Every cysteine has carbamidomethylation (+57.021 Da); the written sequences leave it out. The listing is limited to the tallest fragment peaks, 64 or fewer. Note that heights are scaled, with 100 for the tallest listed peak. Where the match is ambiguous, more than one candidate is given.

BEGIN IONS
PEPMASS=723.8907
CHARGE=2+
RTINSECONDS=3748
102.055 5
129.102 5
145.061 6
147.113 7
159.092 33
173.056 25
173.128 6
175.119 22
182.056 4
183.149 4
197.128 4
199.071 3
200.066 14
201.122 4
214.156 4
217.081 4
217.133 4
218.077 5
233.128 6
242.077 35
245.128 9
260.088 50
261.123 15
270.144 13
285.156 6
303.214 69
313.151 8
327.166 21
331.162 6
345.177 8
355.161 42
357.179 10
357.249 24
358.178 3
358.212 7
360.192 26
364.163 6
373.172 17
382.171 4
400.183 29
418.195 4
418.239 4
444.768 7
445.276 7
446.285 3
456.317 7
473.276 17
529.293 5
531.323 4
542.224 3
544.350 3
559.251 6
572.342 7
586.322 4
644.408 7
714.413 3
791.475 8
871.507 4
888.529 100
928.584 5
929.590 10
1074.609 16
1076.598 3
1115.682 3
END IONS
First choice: [Carbamyl]-ESLWPFLIDKR, confident, 99%
Elemental formula: C68H103N17O18; Theoretical neutral mass: 1445.7667 Da; Share of listed intensity explained: 63%; Protein's organism: Homo sapiens
Peak assignments: 102.055 [imm(E)], 145.061 [a1], 159.092 [imm(W)], 173.056 [b1], 173.128 [internal-SL-CO], 175.119 [y1], 201.122 [internal-SL], 217.133 [internal-PF-CO], 242.077 [b2-H2O], 245.128 [internal-PF], 260.088 [b2], 303.214 [y2], 345.177 [a3], 355.161 [b3-H2O], 358.212 [internal-PFL], 373.172 [b3], 418.239 [y3], 444.768 [y7^2], 529.293 [y8-NH3^2], 531.323 [y4], 559.251 [b4], 586.322 [internal-PFLID], 644.408 [y5], 714.413 [internal-PFLIDK], 791.475 [y6], 871.507 [y7-NH3], 888.529 [y7], 1074.609 [y8]

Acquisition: organism=Homo sapiens. Experimental condition: material: lung tissue; clinical group: lung squamous cell carcinoma tumor; method: label-free LC-MS/MS, Q Exactive, basic reversed-phase fractionation; fraction: bRPLC fraction 12. Peptides were generated by digestion with trypsin. Fragmentation used: HCD.